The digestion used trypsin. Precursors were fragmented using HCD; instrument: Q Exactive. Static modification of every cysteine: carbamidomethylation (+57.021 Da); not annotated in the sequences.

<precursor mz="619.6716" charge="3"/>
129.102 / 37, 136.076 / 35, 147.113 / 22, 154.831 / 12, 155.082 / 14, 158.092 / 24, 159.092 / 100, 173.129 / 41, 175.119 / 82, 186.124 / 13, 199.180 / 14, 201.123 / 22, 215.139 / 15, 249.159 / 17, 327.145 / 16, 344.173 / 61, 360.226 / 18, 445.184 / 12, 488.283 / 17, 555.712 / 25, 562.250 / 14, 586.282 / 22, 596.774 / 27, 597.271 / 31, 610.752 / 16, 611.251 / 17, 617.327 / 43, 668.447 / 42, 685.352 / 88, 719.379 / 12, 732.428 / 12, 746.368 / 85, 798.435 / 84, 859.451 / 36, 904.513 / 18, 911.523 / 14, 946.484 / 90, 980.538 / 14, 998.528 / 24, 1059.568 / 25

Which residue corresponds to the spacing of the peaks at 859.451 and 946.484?
A difference of 87.033 is observed; it matches serine (S), residue mass 87.032.

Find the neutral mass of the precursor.
Computed: 1855.993 Da. Method: (m/z − 1.00728) × 3.

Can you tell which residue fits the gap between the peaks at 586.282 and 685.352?
The interval measures 99.070 and matches valine (V), residue mass 99.068.

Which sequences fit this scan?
{"GKGVDEVIISLEEQNVK": "99%"}

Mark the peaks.
946.484: y8
685.352: b7
746.368: y6
798.435: b8
617.327: y5
173.129: internal IS-CO
129.102: y1-H2O
859.451: y7
1059.568: y9
586.282: b6
201.123: internal IS
147.113: y1
360.226: y3
488.283: y4
911.523: b9
980.538: b10-H2O
186.124: b2

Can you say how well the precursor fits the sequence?
By calculation the m/z is 619.6703, which means an error of +2.1 ppm.

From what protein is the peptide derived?
Copper transport protein ATOX1 (PSYICH_LOCUS1878, A0A9P0G3G7), residues 29 to 45.

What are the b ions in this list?
b2, b6, b7, b8 and b9.

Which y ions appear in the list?
y1, y3, y4, y5, y6, y7, y8 and y9.